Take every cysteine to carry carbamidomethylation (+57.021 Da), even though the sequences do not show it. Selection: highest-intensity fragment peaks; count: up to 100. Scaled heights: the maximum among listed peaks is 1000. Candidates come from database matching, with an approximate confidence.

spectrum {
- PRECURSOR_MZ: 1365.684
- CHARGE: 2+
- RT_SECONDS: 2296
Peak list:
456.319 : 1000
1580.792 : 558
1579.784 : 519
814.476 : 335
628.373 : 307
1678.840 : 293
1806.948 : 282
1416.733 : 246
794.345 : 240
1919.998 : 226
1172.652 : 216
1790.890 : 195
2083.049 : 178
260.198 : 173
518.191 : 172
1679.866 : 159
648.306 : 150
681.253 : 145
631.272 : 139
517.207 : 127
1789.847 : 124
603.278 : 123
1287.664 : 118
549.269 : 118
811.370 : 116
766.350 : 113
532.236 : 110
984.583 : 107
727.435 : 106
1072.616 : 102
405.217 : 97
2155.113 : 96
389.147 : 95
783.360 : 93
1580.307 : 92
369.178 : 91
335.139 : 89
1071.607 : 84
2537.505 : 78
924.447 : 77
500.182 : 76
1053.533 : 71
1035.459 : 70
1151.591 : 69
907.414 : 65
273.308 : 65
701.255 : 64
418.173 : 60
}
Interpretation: LEGNYAYIQVYEDTSGLSVGDPVIK (0.99)
Modified residues: none
Elemental formula: C123H188N28O42
Calculated monoisotopic mass: 2729.3436 Da
Explained intensity: 74%
Bond coverage: 15 of 24
Order taken from the database: L1-A6, G16-L17, G20-D21, P22-V23, I24-K25
Assignments: y2 260.198; y4 456.319; y6 628.373; y7 727.435; y8 814.476; y10 984.583; y11 1071.607; y12 1172.652; y13 1287.664; y14 1416.733; y15 1579.784; y16 1678.840; y17 1806.948; y18 1919.998; y19 2083.049; b6 648.306; b7 811.370; b8 924.447; b10 1151.591; b6-NH3 631.272; b7-NH3 794.345; b8-NH3 907.414; b9-NH3 1035.459; int GNY 335.139; int VGDP 369.178; int YIQ 405.217; y11 iso1 1072.616; y15 iso1 1580.792

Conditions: Sample conditions: organism: Plasmodium falciparum; strain: NF54; extract: streptavidin pull-down of biotinylated proteins; method: nanoLC-MS/MS Orbitrap Exploris 480 DDA positive mode. Proteins were cut into peptides with trypsin. How were the ions fragmented? By HCD.